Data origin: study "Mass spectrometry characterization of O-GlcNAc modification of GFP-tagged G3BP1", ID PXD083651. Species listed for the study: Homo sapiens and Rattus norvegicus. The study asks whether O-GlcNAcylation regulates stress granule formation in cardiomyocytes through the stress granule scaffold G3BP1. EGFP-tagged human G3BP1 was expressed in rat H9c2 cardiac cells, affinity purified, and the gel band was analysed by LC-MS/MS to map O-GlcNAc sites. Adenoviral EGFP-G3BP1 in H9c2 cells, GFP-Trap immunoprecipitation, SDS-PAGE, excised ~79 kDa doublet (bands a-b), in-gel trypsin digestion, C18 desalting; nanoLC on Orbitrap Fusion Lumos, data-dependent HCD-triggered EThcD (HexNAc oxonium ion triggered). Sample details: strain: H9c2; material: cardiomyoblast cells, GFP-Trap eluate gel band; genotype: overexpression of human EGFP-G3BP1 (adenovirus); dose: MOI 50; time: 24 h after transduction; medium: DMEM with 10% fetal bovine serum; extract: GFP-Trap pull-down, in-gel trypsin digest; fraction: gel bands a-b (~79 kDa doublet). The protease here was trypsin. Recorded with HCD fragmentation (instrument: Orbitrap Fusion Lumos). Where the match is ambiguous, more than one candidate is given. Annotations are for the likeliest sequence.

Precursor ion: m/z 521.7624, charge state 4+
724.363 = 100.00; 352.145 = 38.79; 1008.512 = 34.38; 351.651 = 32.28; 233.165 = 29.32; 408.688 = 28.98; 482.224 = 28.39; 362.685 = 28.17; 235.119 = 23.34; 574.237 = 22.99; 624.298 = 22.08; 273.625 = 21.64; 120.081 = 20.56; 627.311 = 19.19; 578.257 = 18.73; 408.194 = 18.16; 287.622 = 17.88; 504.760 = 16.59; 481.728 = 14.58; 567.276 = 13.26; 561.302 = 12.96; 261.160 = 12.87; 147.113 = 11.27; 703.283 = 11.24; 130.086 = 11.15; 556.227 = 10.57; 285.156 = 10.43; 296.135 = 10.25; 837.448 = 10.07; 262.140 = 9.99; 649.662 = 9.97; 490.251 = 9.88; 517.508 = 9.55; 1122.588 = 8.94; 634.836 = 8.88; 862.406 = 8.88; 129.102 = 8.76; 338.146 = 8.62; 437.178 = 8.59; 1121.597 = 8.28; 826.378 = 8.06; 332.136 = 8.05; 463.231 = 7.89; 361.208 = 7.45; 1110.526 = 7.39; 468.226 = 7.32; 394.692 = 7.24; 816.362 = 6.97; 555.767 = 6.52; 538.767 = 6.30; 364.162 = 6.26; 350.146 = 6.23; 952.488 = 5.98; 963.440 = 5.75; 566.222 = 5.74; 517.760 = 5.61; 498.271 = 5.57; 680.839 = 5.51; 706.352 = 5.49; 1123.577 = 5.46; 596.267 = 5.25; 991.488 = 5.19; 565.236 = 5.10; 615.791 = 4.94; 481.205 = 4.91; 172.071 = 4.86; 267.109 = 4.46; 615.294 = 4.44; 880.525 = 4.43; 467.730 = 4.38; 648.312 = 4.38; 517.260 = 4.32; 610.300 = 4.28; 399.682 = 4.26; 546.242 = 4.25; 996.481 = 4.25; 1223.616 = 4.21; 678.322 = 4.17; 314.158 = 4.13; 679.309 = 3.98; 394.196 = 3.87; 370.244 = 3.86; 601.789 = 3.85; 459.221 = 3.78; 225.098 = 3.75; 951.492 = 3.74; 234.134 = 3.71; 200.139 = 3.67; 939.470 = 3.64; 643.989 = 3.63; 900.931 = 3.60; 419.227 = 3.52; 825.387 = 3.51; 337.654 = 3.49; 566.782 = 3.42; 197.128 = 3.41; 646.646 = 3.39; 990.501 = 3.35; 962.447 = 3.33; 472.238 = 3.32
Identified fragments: {"120.081": "Imm-F", "129.102": "y1-H2O", "130.086": "y1-NH3", "147.113": "y1", "172.071": "int(GN)", "225.098": "int(SH)", "233.165": "int(LF-CO)", "235.119": "b2", "261.160": "int(LF)", "262.140": "y2", "267.109": "int(HQ[+0.9840])", "285.156": "int(IGN)", "287.622": "b5++", "314.158": "y5++", "332.136": "b3-H2O", "350.146": "b3", "352.145": "b6++", "361.208": "y3", "362.685": "y6++", "364.162": "int(PHE)", "399.682": "b7-H2O++", "408.688": "b7++", "419.227": "y7++", "437.178": "b4", "463.231": "y16++++", "467.730": "y8-NH3++", "472.238": "y4-H2O", "481.205": "int(HEVD)", "482.224": "b8++", "490.251": "y4", "504.760": "y9++", "517.260": "p-H2O++++", "517.508": "p-NH3++++", "517.760": "p-NH3++++ isotope", "538.767": "b9++", "546.242": "a5", "556.227": "b5-H2O", "561.302": "y10++", "566.222": "int(PDSHQ[+0.9840])", "567.276": "b10++", "574.237": "b5", "578.257": "int(PHEVD)", "615.294": "b11-H2O++", "615.791": "b11-H2O++ isotope", "624.298": "b11++", "627.311": "y5", "634.836": "y11++", "646.646": "b17+++", "649.662": "y17+++", "679.309": "int(PDSHQ[+0.9840]L)", "680.839": "b12++", "703.283": "b6", "706.352": "y6-H2O", "724.363": "y6", "816.362": "b7", "837.448": "y7", "862.406": "b15++", "951.492": "y8", "963.440": "b8", "990.501": "y9-H2O", "991.488": "y9-NH3", "1008.512": "y9", "1121.597": "y10"}
Best match: HPDSHQ[+0.9840]LFIGNLPHEVDK [very high]
Error: +3.9 ppm; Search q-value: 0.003; Measured neutral mass: 2083.020 Da; Order taken from the database: none